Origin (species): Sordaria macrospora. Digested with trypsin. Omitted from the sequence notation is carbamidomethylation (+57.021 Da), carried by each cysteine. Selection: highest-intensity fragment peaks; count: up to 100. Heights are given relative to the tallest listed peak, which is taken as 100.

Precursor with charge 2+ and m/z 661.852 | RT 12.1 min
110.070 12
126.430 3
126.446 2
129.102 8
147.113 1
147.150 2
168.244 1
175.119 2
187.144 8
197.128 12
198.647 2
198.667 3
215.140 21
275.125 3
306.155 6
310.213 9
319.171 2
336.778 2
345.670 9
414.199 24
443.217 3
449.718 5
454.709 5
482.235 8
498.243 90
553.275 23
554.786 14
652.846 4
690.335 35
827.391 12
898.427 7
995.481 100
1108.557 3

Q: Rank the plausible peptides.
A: LTIPAHHAYGSR
ID confidence: firm

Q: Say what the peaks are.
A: y1 (175.119); y3 (319.171); y4 (482.235); y5 (553.275); y6 (690.335); y6^2 (345.670); y7 (827.391); y7^2 (414.199); y8 (898.427); y8^2 (449.718); y9 (995.481); y9^2 (498.243); y10 (1108.557); y10^2 (554.786); b2 (215.140); b2-18 (197.128); b3-18 (310.213); a2 (187.144); p-18^2 (652.846); internal HH (275.125); internal PAH (306.155); internal PAHH (443.217); imm H (110.070)

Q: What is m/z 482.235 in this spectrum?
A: mz=482.235; ion=y4; description=the last 4 residues (YGSR), charge 1+

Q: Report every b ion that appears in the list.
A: b2.